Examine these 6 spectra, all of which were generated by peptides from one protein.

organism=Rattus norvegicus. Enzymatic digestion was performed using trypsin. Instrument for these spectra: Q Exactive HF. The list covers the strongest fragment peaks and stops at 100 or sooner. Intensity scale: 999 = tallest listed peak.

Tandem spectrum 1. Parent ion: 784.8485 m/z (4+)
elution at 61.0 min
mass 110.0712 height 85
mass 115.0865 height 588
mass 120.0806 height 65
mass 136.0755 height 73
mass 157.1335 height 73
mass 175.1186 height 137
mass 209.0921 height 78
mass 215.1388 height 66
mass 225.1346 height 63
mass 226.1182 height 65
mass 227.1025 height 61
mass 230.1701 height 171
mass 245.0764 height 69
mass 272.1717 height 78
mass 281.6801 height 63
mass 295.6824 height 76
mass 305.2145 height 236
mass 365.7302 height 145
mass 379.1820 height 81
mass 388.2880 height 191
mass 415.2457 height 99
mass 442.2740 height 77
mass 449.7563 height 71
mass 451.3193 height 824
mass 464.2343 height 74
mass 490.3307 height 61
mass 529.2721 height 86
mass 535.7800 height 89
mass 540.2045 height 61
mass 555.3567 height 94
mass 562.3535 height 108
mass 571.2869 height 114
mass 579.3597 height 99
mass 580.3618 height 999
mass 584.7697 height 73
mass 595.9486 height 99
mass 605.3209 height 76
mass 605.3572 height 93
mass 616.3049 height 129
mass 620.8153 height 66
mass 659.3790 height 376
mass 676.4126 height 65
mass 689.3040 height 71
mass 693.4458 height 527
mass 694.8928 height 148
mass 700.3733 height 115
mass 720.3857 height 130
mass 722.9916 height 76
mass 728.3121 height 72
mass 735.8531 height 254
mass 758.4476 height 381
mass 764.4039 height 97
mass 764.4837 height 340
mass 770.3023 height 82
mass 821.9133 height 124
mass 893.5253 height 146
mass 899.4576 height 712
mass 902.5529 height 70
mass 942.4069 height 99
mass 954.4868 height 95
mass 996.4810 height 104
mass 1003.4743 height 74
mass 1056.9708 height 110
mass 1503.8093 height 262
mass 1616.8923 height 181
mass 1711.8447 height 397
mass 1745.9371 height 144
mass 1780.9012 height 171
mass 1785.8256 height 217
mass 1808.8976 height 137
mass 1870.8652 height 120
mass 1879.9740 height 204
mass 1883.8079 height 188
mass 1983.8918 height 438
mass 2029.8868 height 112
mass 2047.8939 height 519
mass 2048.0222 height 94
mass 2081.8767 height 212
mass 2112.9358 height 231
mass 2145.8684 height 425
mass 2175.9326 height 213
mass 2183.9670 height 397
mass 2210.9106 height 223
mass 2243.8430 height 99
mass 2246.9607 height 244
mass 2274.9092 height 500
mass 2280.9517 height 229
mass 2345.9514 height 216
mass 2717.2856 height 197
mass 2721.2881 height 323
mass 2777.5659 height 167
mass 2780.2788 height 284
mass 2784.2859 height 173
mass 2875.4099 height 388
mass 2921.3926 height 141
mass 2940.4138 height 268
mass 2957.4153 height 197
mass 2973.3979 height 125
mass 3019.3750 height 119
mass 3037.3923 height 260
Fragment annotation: 451.3193: y1+; 580.3618: y2+; 693.4458: y3+; 764.4837: y4+; 893.5253: y5+; 1870.8652: y13+; 2280.9517: y17+; 295.6824: b2++; 379.1820: b3++; 464.2343: b5++; 2243.8430: b16+; 562.3535: y2-H2O+; 281.6801: y2-H2O++; 676.4126: y3-NH3+; 659.3790: b3-H3PO4+; 758.4476: b4-H3PO4+; 415.2457: b5-H3PO4++; 996.4810: b6-H3PO4+; 584.7697: b8-H3PO4++; 1883.8079: b14-H3PO4+; 942.4069: b14-H3PO4++; 2145.8684: b16-H3PO4+; 2274.9092: b17-H3PO4+; 2345.9514: b18-H3PO4+; 305.2145: intact tag
What it could be:
1. [TMTpro]-RES[Phospho]VAS[Phospho]GDDRAEEDM[Oxidation]DEALEK[TMTpro] [very strong, 99%]

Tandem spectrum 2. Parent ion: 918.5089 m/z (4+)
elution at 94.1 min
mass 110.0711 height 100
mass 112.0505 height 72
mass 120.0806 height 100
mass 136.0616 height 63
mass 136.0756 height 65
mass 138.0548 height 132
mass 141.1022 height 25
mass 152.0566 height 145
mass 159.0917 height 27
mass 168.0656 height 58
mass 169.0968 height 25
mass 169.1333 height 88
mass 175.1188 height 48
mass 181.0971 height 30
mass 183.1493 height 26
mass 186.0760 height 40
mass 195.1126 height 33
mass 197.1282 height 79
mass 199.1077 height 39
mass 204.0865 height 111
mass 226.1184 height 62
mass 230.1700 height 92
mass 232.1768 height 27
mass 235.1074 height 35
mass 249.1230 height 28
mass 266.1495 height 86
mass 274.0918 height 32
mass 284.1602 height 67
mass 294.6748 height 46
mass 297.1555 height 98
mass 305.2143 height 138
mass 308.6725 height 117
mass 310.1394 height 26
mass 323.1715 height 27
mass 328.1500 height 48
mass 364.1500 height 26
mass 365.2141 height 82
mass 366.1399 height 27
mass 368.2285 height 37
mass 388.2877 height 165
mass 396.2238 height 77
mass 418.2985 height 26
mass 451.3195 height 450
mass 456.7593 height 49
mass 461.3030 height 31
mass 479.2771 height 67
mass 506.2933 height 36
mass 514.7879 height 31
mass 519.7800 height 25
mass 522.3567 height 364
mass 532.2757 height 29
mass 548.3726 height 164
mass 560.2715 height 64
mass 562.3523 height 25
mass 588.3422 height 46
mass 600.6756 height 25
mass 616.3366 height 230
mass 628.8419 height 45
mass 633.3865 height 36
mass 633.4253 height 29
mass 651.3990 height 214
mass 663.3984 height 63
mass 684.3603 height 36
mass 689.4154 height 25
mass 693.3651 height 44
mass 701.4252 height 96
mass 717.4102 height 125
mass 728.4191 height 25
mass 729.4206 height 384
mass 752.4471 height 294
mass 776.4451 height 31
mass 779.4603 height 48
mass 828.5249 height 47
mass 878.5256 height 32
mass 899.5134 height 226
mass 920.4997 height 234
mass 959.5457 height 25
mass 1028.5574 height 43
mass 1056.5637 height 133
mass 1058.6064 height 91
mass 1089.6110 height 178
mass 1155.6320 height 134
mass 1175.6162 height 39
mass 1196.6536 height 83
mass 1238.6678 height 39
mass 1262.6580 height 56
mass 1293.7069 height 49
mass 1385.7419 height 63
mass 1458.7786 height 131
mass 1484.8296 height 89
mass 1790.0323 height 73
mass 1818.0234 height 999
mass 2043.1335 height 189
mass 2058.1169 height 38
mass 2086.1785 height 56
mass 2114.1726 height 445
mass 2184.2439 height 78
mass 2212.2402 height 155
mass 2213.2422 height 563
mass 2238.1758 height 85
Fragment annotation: 451.3195: y1+; 522.3567: y2+; 651.3990: y3+; 752.4471: y4+; 899.5134: y5+; 1028.5574: y6+; 514.7879: y6++; 1175.6162: y7+; 1262.6580: y8+; 1458.7786: y10+; 479.2771: b2+; 616.3366: b3+; 308.6725: b3++; 729.4206: b4+; 365.2141: b4++; 1056.5637: b7+; 1155.6320: b8+; 628.8419: b9++; 693.3651: b10++; 1818.0234: b11+; 2043.1335: b13+; 2114.1726: b14+; 2213.2422: b15+; 633.3865: y3-H2O+; 519.7800: b7-H2O++; 1238.6678: b9-H2O+; 684.3603: b10-H2O++; 588.3422: a3+; 701.4252: a4+; 1790.0323: a11+; 2086.1785: a14+; 169.1333: VP-CO internal; 181.0971: PT-H2O internal; 197.1282: VP internal; 199.1077: PT internal; 226.1184: PQ internal; 235.1074: SF internal; 249.1230: FT internal; 266.1495: PVS-H2O internal; 284.1602: PVS internal; 297.1555: PQA internal; 310.1394: PTE-H2O internal; 328.1500: PTE internal; 364.1500: SFE internal; 396.2238: PQAV internal; 560.2715: PVSFE internal; 562.3523: EK[TMTpro] internal; 663.3984: TEK[TMTpro] internal; 110.0711: H immonium; 120.0806: F immonium; 305.2143: intact tag
What it could be:
1. [TMTpro]-SSHLPTEVTEK[TMTpro]PQAVPVSFEFTEAK[TMTpro] [very strong, 99%]

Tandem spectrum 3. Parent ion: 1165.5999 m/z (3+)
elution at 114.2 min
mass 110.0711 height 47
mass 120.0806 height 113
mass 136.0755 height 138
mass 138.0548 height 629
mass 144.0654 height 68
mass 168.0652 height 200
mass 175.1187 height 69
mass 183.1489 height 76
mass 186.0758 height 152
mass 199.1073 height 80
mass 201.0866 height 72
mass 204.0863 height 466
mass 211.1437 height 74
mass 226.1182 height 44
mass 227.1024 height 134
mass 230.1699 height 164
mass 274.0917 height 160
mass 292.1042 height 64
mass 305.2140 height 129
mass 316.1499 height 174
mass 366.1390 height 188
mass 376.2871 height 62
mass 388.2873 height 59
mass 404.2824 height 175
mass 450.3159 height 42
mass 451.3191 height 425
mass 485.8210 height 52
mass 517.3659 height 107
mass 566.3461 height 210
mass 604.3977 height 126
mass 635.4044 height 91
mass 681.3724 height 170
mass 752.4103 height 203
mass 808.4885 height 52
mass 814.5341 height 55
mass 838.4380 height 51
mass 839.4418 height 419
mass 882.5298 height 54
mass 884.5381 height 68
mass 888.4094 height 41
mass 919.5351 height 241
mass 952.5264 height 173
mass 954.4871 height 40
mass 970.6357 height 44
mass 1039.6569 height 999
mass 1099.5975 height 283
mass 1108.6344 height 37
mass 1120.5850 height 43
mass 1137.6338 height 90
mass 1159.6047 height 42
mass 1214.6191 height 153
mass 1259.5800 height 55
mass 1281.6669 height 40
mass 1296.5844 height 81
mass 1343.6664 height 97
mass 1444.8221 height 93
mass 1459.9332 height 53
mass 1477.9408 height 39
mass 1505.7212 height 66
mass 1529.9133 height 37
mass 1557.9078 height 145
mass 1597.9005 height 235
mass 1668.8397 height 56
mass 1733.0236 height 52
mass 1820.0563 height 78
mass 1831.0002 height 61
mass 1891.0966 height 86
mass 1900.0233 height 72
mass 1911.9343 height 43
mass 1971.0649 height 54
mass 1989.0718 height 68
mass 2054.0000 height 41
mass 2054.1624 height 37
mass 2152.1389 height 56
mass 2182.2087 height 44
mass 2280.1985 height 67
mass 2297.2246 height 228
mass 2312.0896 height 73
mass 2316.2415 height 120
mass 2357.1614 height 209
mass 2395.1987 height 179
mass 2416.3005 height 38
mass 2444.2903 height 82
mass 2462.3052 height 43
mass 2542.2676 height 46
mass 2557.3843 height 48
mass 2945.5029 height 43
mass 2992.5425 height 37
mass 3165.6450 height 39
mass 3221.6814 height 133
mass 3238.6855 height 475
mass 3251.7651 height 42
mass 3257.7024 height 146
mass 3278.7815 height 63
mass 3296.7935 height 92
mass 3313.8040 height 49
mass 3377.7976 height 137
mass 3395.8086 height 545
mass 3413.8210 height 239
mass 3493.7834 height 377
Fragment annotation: 451.3191: y1+; 566.3461: y2+; 681.3724: y3+; 752.4103: y4+; 839.4418: y5+; 952.5264: y6+; 1099.5975: y7+; 1214.6191: y8+; 1343.6664: y9+; 404.2824: b1+; 517.3659: b2+; 604.3977: b3+; 814.5341: b5+; 970.6357: b6+; 485.8210: b6++; 1137.6338: b7+; 1444.8221: b10+; 1557.9078: b11+; 1831.0002: b14+; 1989.0718: b16+; 2152.1389: b17+; 888.4094: y13-H2O++; 1039.6569: b7-H3PO4+; 1459.9332: b11-H3PO4+; 1597.9005: b12-NH3+; 1733.0236: b14-H3PO4+; 1820.0563: b15-H3PO4+; 1900.0233: b15-H2O+; 1891.0966: b16-H3PO4+; 1971.0649: b16-H2O+; 2054.1624: b17-H3PO4+; 376.2871: a1+; 1529.9133: a11+; 1159.6047: precursor-H2O+++; 183.1489: PL-CO internal; 211.1437: PL internal; 120.0806: F immonium; 136.0755: Y immonium; 305.2140: intact tag
What it could be:
1. [TMTpro]-VLSPLRS[Phospho]PPLIGSESAYEDFLSADDK[TMTpro] [very strong, 99%]

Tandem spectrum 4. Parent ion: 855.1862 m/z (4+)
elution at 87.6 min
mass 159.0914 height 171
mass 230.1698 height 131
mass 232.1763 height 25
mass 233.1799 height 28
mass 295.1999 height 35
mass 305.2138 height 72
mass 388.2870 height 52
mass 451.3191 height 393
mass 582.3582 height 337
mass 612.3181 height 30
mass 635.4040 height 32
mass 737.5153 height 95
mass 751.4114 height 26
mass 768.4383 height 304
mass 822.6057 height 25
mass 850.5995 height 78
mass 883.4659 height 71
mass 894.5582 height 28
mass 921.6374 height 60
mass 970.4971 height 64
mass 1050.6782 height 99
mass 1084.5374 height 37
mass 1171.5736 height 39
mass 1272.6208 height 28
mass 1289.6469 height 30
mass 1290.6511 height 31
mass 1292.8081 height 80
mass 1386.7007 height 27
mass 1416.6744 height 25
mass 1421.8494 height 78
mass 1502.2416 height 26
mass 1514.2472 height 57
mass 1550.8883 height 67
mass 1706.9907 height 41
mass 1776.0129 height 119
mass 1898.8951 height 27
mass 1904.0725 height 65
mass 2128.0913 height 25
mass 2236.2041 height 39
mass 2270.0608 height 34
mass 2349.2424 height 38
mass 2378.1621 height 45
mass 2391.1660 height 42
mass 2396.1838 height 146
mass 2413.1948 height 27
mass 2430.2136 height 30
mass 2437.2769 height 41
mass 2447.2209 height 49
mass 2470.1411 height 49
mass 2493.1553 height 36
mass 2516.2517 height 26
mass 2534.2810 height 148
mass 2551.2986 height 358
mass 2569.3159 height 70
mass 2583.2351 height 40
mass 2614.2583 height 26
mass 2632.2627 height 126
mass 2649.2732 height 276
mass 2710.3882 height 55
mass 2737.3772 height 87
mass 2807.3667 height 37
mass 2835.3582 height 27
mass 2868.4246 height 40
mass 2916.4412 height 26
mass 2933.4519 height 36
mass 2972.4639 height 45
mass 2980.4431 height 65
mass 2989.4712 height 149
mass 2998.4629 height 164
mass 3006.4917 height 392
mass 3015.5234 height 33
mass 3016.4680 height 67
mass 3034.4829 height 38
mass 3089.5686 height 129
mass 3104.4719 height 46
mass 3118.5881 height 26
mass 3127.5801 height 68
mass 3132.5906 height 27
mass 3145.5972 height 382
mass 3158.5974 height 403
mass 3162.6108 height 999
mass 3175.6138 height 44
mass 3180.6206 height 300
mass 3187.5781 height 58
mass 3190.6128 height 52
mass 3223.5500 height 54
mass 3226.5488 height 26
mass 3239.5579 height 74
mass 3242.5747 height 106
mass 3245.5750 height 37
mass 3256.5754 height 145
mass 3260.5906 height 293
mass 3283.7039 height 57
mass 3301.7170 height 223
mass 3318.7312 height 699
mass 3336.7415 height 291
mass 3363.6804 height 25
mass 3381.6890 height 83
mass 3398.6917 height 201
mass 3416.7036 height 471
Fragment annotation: 451.3191: y1+; 582.3582: y2+; 768.4383: y3+; 883.4659: y4+; 970.4971: y5+; 1084.5374: y6+; 1171.5736: y7+; 1272.6208: y8+; 1416.6744: y10+; 737.5153: b1+; 850.5995: b2+; 921.6374: b3+; 1050.6782: b4+; 1292.8081: b6+; 1421.8494: b7+; 1550.8883: b8+; 1706.9907: b9+; 751.4114: y3-NH3+; 1898.8951: y14-H3PO4+; 2270.0608: y17-H3PO4+; 2470.1411: y19-H3PO4+; 2583.2351: y20-H3PO4+; 1776.0129: b10-H3PO4+; 1904.0725: b11-H3PO4+; 2128.0913: b13-H2O+; 2236.2041: b15-H3PO4+; 2430.2136: b16-H2O+; 2437.2769: b17-H3PO4+; 2632.2627: b18-H2O+; 822.6057: a2+; 159.0914: W immonium; 305.2138: intact tag
What it could be:
1. [TMTpro]-K[TMTpro]IAELEEERS[Phospho]QGSTSNSDWMK[TMTpro] [very strong, 98%]

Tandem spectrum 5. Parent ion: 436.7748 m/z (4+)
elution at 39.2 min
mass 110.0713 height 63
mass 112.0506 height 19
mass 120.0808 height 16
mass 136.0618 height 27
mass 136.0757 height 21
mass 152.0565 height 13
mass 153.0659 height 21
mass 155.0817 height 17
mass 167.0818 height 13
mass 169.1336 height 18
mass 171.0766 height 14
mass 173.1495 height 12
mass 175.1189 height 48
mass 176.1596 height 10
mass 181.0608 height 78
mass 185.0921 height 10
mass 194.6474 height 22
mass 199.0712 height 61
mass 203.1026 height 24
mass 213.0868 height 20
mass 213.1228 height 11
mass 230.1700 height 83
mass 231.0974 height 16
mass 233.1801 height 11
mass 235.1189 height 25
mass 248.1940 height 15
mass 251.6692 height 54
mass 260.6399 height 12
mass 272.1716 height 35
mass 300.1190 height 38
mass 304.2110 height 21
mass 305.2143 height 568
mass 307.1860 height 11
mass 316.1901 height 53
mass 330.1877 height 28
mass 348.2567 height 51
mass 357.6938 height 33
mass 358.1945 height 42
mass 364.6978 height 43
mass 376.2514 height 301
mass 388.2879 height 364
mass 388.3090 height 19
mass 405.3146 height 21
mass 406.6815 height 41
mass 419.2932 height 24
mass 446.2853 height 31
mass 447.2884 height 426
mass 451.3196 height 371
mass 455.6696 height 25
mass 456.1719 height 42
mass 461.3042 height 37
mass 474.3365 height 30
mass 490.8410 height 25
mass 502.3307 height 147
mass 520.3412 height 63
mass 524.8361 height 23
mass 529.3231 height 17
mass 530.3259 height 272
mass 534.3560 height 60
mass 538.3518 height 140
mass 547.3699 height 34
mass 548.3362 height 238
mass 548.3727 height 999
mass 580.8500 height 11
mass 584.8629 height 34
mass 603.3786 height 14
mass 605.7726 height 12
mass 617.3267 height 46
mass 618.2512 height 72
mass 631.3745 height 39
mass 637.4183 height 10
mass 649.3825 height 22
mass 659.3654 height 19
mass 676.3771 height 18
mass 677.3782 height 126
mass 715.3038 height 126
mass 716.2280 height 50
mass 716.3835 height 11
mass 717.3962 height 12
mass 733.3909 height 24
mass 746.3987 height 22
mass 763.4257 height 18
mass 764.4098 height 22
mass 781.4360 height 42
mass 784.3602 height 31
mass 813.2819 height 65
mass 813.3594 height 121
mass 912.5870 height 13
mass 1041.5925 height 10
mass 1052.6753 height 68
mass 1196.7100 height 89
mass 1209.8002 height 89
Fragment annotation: 451.3196: y1+; 548.3727: y2+; 490.8410: y3++; 534.3560: y4++; 376.2514: b1+; 447.2884: b2+; 548.3362: b3+; 677.3782: b4+; 764.4098: b5+; 1196.7100: b6+; 530.3259: b3-H2O+; 659.3654: b4-H2O+; 746.3987: b5-H2O+; 348.2567: a1+; 419.2932: a2+; 520.3412: a3+; 649.3825: a4+; 203.1026: TE-CO internal; 213.0868: TE-H2O internal; 231.0974: TE internal; 305.2143: intact tag
What it could be:
1. [TMTpro]-AATESK[TMTpro]PK[TMTpro] [very strong, 99%]

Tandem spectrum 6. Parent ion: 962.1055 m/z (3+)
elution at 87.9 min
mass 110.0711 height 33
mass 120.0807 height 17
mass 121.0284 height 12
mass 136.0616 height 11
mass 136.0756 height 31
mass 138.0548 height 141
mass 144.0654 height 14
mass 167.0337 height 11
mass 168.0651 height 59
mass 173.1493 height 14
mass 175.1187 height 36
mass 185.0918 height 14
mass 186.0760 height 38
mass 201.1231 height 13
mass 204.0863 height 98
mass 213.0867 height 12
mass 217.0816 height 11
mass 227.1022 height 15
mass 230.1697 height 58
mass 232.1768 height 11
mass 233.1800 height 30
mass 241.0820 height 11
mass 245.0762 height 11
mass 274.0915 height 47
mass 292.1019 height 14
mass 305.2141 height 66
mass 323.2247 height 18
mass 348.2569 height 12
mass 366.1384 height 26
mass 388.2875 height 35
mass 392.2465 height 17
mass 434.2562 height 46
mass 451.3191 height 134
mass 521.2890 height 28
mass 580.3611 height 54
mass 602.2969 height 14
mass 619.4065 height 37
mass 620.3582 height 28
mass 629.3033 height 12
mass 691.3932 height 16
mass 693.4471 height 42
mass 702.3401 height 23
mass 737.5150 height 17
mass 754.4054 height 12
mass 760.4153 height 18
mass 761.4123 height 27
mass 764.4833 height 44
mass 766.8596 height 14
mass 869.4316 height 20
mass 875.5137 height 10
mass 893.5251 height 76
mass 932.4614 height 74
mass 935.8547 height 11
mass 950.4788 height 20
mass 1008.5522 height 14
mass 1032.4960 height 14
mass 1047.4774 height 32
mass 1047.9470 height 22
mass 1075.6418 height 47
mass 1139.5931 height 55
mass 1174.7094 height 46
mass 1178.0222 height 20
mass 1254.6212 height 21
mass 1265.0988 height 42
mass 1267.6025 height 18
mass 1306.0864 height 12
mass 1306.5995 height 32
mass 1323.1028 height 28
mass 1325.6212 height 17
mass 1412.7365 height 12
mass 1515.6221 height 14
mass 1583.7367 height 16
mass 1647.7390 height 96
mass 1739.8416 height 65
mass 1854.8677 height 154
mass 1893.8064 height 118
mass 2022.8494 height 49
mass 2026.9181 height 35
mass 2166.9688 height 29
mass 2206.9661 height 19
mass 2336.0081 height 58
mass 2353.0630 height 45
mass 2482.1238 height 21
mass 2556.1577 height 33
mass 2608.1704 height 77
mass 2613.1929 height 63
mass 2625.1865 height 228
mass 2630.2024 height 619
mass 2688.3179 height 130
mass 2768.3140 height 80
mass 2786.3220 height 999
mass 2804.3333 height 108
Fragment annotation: 451.3191: y1+; 580.3611: y2+; 693.4471: y3+; 764.4833: y4+; 893.5251: y5+; 1008.5522: y6+; 1139.5931: y7+; 1254.6212: y8+; 1583.7367: y11+; 1739.8416: y12+; 1854.8677: y13+; 2026.9181: y15+; 434.2562: b1+; 521.2890: b2+; 620.3582: b3+; 691.3932: b4+; 875.5137: y5-H2O+; 2166.9688: y17-H3PO4+; 2353.0630: y19-H3PO4+; 760.4153: b5-H3PO4+; 932.4614: b7-H3PO4+; 602.2969: b9-H3PO4++; 702.3401: b11-H3PO4++; 766.8596: b12-H3PO4++; 1647.7390: b13-H3PO4+; 1893.8064: b15-H3PO4+; 2022.8494: b16-H3PO4+; 2206.9661: b18-H3PO4+; 2336.0081: b19-H3PO4+; 305.2141: intact tag
What it could be:
1. [TMTpro]-ESVAS[Phospho]GDDRAEEDMDEALEK[TMTpro] [very strong, 99%]

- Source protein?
  Microtubule-associated protein 1B (Map1b, P15205).